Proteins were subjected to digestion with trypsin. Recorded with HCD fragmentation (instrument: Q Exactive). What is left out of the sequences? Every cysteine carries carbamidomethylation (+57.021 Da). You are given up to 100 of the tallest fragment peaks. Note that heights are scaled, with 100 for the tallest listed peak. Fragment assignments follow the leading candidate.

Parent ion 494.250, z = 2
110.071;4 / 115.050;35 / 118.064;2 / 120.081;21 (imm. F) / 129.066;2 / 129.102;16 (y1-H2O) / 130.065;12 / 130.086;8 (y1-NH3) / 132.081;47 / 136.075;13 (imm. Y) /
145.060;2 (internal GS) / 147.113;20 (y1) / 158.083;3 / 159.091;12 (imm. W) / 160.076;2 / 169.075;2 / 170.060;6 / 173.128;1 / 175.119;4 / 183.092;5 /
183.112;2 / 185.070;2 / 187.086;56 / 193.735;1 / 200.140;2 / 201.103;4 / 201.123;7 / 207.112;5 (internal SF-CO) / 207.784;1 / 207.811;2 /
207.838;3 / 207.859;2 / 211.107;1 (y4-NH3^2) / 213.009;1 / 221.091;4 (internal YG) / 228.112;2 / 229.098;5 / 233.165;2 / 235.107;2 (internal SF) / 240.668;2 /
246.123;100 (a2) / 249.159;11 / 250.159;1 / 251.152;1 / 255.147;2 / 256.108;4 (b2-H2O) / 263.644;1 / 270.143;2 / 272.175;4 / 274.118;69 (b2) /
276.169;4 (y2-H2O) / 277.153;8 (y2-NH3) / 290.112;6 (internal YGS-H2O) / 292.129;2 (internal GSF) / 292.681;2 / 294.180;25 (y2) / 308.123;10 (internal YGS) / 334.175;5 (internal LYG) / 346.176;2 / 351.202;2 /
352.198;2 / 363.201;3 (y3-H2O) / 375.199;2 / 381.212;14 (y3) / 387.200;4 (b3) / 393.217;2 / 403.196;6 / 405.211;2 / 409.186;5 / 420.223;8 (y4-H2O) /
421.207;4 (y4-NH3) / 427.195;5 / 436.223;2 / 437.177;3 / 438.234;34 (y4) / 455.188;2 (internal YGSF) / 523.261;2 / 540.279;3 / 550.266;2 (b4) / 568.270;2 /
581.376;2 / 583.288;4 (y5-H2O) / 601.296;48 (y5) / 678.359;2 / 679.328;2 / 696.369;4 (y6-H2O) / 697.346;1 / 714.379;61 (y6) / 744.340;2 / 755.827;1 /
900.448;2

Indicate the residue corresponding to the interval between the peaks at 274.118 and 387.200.
The observed gap, 113.082, agrees with the residue mass of leucine or isoleucine (L/I), 113.084.

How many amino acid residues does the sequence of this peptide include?
It contains 8 residues.

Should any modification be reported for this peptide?
No reportable modification.

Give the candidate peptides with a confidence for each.
1. SWLYGSFK: 0.99

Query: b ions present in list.
b2, b3 and b4.